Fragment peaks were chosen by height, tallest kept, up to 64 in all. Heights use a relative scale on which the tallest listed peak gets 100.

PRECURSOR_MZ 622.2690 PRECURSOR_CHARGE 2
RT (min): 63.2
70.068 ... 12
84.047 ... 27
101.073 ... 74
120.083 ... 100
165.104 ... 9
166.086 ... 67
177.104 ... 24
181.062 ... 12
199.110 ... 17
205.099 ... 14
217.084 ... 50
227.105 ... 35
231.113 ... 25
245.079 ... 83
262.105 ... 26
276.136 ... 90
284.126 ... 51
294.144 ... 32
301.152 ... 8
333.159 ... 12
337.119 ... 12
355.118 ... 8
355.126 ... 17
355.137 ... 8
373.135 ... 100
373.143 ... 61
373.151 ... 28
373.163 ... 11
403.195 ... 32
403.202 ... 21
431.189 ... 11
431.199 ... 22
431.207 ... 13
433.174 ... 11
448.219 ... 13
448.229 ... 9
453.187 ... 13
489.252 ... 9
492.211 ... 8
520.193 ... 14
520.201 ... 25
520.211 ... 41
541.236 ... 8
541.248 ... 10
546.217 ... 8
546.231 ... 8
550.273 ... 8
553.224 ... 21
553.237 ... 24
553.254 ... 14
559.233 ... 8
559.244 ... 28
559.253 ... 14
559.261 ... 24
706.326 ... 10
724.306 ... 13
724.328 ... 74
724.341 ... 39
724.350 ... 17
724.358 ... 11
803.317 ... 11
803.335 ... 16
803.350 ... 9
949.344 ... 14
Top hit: DEQFPEGFQF
Assignment confidence: very strong
Other possibilities: none close
Mods: none
Precursor error: +3.3 ppm
Matched intensity: 45%
Backbone bonds with an ion: 6 of 9
From protein: Sodium/potassium-transporting ATPase subunit alpha-1 (ATP1A1, P05023)
Taxon: Homo sapiens
Peak labels:
120.083: imm. F
166.086: y1+
217.084: a2+
245.079: b2+
276.136: y2-H2O+
284.126: int(PEG)
294.144: y2+
355.126: b3-H2O+
373.135: b3+
431.189: int(FPEG)
492.211: a4+
520.201: b4+
559.253: int(PEGFQ)
706.326: y6-H2O+
724.328: y6+
803.317: b7+

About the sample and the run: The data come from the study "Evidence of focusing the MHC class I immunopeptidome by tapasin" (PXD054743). Organism(s): Homo sapiens. Experimental condition: strain: LCL 721.220; material: B-lymphoblast cell line; genotype: HLA-B*44:05 with tapasin; extract: MHC class I immunoaffinity purified peptides, acid eluted; fraction: 6. Enzyme: none (no digestion step). Instrument: TripleTOF 5600.